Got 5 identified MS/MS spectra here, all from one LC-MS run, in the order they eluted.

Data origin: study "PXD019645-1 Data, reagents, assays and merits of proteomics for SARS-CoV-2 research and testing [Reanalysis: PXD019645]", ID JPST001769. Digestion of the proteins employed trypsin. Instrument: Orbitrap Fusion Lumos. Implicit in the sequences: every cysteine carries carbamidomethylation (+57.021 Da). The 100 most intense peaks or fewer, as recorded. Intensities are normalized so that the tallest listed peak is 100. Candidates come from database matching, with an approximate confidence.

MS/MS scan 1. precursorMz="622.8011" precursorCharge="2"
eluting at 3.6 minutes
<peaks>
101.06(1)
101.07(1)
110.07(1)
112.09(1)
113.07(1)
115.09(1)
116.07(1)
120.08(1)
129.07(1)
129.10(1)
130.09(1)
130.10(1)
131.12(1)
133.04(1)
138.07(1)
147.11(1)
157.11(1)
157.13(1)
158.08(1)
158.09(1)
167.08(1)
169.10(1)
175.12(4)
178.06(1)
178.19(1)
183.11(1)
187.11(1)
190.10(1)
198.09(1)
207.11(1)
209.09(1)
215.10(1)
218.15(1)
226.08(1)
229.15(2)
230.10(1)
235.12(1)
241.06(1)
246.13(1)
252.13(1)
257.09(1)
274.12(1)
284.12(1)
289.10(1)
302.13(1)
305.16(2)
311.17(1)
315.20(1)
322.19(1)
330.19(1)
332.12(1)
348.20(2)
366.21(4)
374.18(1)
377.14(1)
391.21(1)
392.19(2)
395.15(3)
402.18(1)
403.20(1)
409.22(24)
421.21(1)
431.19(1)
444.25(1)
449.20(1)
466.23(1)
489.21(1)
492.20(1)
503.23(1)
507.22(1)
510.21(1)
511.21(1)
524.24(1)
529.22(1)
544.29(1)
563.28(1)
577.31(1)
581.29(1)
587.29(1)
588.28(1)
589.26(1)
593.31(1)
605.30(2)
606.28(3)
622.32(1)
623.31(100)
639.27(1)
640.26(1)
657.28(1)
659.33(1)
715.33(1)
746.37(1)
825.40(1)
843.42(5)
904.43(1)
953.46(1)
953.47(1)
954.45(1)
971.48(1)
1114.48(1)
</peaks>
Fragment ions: 147.11 y1, 218.15 y2, 315.20 y3, 444.25 y4, 659.33 y6, 746.37 y7, 843.42 y8, 971.48 y9, 274.12 b2, 402.18 b3, 129.10 y1-H2O, 130.09 y1-NH3, 825.40 y8-H2O, 953.47 y9-H2O, 954.45 y9-NH3, 1114.48 y10-NH3, 246.13 a2, 374.18 a3, 101.07 immonium Q, 133.04 immonium C(cam)
Best candidate: LCQPSSQEPAK
Estimated confidence: probable
Alternative assignments: -

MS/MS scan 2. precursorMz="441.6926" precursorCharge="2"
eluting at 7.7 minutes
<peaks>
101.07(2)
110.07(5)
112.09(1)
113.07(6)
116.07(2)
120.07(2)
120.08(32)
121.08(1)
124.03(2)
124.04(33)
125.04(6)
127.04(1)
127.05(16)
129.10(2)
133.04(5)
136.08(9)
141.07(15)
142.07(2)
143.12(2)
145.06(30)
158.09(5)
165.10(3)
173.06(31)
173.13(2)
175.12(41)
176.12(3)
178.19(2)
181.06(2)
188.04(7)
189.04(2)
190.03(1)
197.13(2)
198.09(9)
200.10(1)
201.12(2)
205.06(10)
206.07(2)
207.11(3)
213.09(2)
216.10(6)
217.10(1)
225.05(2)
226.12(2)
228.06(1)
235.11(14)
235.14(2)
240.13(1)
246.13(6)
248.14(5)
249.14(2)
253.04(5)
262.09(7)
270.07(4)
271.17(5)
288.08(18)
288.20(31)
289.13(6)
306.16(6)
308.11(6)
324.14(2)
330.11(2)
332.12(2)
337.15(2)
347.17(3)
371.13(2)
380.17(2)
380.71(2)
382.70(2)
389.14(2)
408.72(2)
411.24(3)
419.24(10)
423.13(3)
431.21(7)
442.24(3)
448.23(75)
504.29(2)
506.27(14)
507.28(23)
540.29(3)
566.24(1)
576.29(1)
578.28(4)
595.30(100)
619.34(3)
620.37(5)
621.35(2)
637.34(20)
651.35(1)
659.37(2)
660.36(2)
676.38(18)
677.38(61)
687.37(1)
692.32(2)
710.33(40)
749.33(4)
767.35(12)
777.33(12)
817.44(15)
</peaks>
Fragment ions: 175.12 y1, 288.20 y2, 448.23 y3, 595.30 y4, 710.33 y5, 767.35 y6, 173.06 b2, 288.08 b3, 158.09 y1-NH3, 271.17 y2-NH3, 431.21 y3-NH3, 578.28 y4-NH3, 692.32 y5-H2O, 749.33 y6-H2O, 270.07 b3-H2O, 145.06 a2, 308.11 FC internal, 423.13 DFC internal, 112.09 immonium R-NH3, 120.08 immonium F, 133.04 immonium C(cam), 121.08 immonium F isotope, 176.12 y1 isotope
Best candidate: DGDFCIR
Estimated confidence: probable
Alternative assignments: DGDFCLR (outside chance)
These differ only by I and L, which have the same mass.

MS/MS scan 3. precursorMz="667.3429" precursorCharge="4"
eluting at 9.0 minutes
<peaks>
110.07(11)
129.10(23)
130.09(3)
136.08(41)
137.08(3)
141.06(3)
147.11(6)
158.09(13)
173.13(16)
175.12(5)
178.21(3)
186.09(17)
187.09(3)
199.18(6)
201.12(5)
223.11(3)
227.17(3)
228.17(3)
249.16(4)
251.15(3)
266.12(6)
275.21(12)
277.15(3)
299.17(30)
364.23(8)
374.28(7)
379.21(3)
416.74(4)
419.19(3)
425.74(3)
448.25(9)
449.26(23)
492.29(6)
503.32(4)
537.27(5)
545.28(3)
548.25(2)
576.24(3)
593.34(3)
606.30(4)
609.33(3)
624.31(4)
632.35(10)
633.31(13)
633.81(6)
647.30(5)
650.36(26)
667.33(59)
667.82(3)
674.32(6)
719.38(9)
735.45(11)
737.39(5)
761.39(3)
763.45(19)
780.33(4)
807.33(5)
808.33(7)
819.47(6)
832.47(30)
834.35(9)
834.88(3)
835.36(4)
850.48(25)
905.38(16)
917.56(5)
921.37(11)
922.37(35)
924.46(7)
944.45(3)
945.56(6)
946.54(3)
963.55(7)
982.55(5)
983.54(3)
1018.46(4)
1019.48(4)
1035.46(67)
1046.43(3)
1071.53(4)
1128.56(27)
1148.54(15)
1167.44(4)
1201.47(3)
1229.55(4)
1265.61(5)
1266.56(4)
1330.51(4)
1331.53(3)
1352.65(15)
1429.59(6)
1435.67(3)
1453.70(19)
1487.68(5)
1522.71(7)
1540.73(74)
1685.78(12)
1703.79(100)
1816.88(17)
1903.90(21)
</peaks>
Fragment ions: 147.11 y1, 275.21 y2, 374.28 y3, 503.32 y4, 632.35 y5, 761.39 y6, 924.46 y7, 1071.53 y8, 1128.56 y9, 1265.61 y10, 633.31 y10 2+, 1352.65 y11, 1453.70 y12, 1540.73 y13, 1703.79 y14, 1816.88 y15, 606.30 y15 3+, 1903.90 y16, 227.17 b2, 364.23 b3, 492.29 b4, 593.34 b5, 650.36 b6, 763.45 b7, 850.48 b8, 425.74 b8 2+, 963.55 b9, 129.10 y1-H2O, 130.09 y1-NH3, 624.31 y10-H2O 2+, 1435.67 y12-H2O, 1522.71 y13-H2O, 1685.78 y14-H2O, 832.47 b8-H2O, 416.74 b8-H2O 2+, 945.56 b9-H2O, 946.54 b9-NH3, 199.18 a2, 735.45 a7, 173.13 LS-CO internal, 201.12 LS internal, 228.17 VK internal, 249.16 LY-CO internal, 251.15 LH internal, 266.12 HQ internal, 277.15 LY internal, 110.07 immonium H, 136.08 immonium Y, 137.08 immonium Y isotope
Best candidate: LLHQTGLSLYSTSHGFYEEEVKK
Estimated confidence: secure
Alternative assignments: -

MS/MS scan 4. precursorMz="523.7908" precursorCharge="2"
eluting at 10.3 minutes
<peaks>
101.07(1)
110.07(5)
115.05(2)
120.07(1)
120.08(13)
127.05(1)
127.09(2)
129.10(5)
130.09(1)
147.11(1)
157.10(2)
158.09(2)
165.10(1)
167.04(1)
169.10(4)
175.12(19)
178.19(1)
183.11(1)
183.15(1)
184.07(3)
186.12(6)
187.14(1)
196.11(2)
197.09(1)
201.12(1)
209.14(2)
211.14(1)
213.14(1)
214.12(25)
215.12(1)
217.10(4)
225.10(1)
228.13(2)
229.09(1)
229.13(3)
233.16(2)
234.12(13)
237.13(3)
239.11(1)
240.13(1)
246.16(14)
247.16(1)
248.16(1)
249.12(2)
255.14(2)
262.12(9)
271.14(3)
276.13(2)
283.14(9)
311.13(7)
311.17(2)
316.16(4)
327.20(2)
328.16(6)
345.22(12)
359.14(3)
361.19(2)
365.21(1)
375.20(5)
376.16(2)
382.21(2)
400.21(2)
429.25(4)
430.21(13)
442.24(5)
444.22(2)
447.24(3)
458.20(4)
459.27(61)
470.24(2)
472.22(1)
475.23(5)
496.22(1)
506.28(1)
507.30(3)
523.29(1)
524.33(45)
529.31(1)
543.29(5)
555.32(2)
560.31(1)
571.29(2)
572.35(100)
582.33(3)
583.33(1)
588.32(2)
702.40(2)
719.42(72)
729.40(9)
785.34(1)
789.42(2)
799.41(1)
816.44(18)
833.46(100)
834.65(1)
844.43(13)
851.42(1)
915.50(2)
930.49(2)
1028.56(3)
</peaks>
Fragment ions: 175.12 y1, 246.16 y2, 345.22 y3, 459.27 y4, 572.35 y5, 719.42 y6, 833.46 y7, 115.05 b2, 214.12 b3, 328.16 b4, 475.23 b5, 588.32 b6, 158.09 y1-NH3, 229.13 y2-NH3, 442.24 y4-NH3, 555.32 y5-NH3, 702.40 y6-NH3, 816.44 y7-NH3, 915.50 y8-NH3, 196.11 b3-H2O, 311.13 b4-NH3, 458.20 b5-NH3, 571.29 b6-NH3, 186.12 a3, 447.24 a5, 129.10 GV-CO internal, 157.10 GV internal, 228.13 LN internal, 234.12 NF-CO internal, 262.12 NF internal, 271.14 GVN internal, 327.20 LNV internal, 361.19 VNF internal, 375.20 NFL internal, 120.08 immonium F, 215.12 b3 isotope, 247.16 y2 isotope
Best candidate: GGVNFLNVAR
Estimated confidence: secure
Alternative assignments: -

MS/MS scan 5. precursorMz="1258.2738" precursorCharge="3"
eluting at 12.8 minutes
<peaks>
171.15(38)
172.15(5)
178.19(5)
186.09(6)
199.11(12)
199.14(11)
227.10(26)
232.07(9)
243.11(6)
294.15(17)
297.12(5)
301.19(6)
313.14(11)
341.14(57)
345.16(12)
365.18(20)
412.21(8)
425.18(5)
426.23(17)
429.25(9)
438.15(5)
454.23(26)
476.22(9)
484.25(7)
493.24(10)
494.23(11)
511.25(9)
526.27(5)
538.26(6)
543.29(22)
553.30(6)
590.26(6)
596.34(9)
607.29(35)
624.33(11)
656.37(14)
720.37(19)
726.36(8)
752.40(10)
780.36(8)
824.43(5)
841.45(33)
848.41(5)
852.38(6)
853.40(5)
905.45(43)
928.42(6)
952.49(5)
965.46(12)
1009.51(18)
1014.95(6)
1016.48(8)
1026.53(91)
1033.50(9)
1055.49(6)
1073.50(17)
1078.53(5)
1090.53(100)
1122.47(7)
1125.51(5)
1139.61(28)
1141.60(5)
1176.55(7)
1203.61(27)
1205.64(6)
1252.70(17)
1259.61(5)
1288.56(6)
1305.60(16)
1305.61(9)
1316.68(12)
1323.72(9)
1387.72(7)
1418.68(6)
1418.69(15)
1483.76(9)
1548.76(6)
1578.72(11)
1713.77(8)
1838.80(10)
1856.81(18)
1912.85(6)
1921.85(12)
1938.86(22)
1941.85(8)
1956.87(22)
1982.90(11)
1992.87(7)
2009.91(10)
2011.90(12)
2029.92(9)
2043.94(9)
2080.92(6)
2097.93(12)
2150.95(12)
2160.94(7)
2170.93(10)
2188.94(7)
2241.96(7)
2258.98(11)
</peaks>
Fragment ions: 294.15 y2, 365.18 y3, 493.24 y4, 607.29 y5, 720.37 y6, 905.45 y8, 1033.50 y9, 1090.53 y10, 1203.61 y11, 1316.68 y12, 1387.72 y13, 199.14 b2, 301.19 y3-CH4SO, 429.25 y4-CH4SO, 476.22 y4-NH3, 543.29 y5-CH4SO, 590.26 y5-NH3, 656.37 y6-CH4SO, 841.45 y8-CH4SO, 1016.48 y9-NH3, 1026.53 y10-CH4SO, 1073.50 y10-NH3, 1139.61 y11-CH4SO, 1252.70 y12-CH4SO, 1483.76 y14-CH4SO, 171.15 a2, 243.11 GQG internal, 341.14 PEN internal, 345.16 CAL internal, 425.18 EGTH internal, 454.23 PENL internal, 484.25 QLNQ internal, 511.25 PENLG internal, 624.33 PENLGL internal, 172.15 a2 isotope
Best candidate: VVPENLGLQEGTHELCYNTACALIGQGQLNQAM[+15.9949]K
Estimated confidence: probable
Alternative assignments: -